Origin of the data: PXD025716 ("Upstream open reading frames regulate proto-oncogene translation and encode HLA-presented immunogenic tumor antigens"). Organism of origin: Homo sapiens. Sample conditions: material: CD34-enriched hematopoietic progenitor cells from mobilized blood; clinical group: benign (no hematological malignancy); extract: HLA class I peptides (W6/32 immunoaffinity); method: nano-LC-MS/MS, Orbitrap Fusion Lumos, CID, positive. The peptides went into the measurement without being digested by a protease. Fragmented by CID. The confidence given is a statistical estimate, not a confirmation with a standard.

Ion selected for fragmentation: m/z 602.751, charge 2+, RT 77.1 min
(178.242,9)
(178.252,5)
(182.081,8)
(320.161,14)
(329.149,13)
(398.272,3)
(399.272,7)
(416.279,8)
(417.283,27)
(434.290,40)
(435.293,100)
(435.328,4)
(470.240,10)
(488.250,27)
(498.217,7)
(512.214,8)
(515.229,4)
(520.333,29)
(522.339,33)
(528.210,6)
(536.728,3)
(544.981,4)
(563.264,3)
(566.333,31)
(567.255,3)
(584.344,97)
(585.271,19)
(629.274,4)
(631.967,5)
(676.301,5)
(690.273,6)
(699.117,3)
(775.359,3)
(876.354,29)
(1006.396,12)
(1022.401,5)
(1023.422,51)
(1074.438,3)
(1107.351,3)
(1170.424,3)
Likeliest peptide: APYDENWFY - almost certain, 99%
Modifications: none
Chemical formula: C59H69N11O17
Calculated mass: 1203.4873 Da
Explained intensity: 19%
Protein match: Small ribosomal subunit protein eS19 (RPS19, P39019)
Position in protein: 46-54
Protein's organism: Homo sapiens
Residues the ladder does not order: A1-E5
What each peak is:
182.081 y1
329.149 y2
515.229 y3
629.274 y4
690.273 b6
876.354 b7
1023.422 b8
1006.396 b8-NH3